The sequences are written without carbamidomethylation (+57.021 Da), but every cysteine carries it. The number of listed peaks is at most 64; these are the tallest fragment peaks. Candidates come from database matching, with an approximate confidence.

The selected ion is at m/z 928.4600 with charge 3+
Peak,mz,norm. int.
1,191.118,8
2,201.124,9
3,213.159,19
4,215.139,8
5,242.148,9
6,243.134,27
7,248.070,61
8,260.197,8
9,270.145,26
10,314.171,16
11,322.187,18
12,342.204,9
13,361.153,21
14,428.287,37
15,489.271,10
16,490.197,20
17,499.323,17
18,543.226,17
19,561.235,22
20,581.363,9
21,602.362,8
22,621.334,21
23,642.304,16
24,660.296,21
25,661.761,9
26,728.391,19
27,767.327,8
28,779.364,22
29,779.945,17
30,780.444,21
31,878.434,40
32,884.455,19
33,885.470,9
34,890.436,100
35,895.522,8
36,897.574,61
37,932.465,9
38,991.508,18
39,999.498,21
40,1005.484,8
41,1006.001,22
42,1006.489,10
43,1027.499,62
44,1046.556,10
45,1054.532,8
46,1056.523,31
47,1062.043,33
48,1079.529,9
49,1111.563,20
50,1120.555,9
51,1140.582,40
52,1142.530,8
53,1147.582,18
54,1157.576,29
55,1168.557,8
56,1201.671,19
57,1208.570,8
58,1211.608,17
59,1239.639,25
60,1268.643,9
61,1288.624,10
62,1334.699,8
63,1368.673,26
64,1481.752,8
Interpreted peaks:
* 890.44 = y8
* 1027.50 = y9
* 248.07 = b2
* 1140.58 = y10
* 1062.04 = y19^2+
* 1157.58 = b22-18^2+
* 243.13 = int(IE)
* 1368.67 = y12
* 1239.64 = y11
* 561.24 = b5
* 660.30 = b6
* 361.15 = b3
* 621.33 = y5
* 1111.56 = y20^2+
* 490.20 = b4
* 213.16 = int(VI)
* 322.19 = y2
* 543.23 = b5-18
* 1211.61 = y22^2+
* 642.30 = b6-18
* 314.17 = int(IEA)
* 342.20 = int(VIE)
* 242.15 = int(QL)
* 932.47 = y17-17^2+
* 1481.75 = y13
* 1005.48 = y18^2+
* 215.14 = int(IE-28)
Best match: SCIEAVIEAAEQLEVLHPGDVAEFR as its M+1 isotope, fairly high
Mods: only the fixed ones
Share of listed intensity explained: 54%
From protein: Protein FAM118A (FAM118A, Q9NWS6)
Observed mass: 2782.358 Da (M+1 peak)
Residues the ladder does not order: S1-C2, E8-Q12, P18-D20, V21-E23, F24-R25

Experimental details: The sample material stems from Homo sapiens. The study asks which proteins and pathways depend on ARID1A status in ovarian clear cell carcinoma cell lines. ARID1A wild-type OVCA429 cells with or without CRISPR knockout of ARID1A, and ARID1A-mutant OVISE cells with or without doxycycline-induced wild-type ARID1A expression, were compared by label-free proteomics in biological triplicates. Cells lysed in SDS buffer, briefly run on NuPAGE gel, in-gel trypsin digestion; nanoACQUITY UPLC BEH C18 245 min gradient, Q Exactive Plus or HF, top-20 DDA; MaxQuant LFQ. Recorded for this sample: strain: OVISE; material: cultured cells; genotype: ARID1A mutant with tet-inducible wild-type ARID1A; treatment: vehicle (DMSO); time: 96 h; medium: RPMI 1640 with 10% fetal calf serum. Digestion protease: trypsin. The data were collected using HCD fragmentation.